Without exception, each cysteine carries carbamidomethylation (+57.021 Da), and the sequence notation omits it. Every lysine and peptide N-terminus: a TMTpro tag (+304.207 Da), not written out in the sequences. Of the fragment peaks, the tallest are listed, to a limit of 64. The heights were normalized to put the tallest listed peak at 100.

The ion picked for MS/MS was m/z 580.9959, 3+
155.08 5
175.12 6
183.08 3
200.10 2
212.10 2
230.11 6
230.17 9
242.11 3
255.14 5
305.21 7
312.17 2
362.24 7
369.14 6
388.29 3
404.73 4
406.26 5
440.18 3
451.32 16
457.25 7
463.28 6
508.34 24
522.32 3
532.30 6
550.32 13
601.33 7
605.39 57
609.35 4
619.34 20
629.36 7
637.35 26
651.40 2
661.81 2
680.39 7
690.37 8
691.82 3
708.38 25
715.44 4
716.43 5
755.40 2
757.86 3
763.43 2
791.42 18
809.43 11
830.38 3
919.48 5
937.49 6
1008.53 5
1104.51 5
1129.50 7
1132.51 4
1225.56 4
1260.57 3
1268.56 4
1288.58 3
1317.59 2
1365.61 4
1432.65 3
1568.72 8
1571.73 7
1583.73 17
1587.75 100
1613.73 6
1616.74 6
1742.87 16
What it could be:
- TGSSATQAQPGK - 99%
Share of listed intensity explained: 50% | Bond coverage: 11 of 11 | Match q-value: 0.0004 | From protein: Treacle protein (Tcof1, O08784) | Protein positions: 807-818 | Species: Mus musculus | Precursor neutral mass: 1739.966 Da | Order taken from the database: none
Marked peaks:
| m/z | ion |
|---|---|
| 155.08 | internal PG |
| 200.10 | internal QA |
| 212.10 | internal TQ-18 |
| 230.11 | internal TQ |
| 305.21 | intact tag |
| 406.26 | b1 |
| 451.32 | y1 |
| 463.28 | b2 |
| 508.34 | y2 |
| 522.32 | a3 |
| 532.30 | b3-18 |
| 550.32 | b3 |
| 605.39 | y3 |
| 609.35 | a4 |
| 619.34 | b4-18 |
| 637.35 | b4 |
| 680.39 | a5 |
| 690.37 | b5-18 |
| 708.38 | b5 |
| 715.44 | y4-18 |
| 716.43 | y4-17 |
| 791.42 | b6-18 |
| 809.43 | b6 |
| 919.48 | b7-18 |
| 937.49 | b7 |
| 1008.53 | b8 |

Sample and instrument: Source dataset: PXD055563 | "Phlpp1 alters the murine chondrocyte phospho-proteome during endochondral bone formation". The sample under study is from Mus musculus. Conditions of this sample: material: chondrocytes; extract: total protein (unenriched); fraction: 04. Proteins were digested with trypsin. What were the spectra measured on? Orbitrap Fusion Lumos.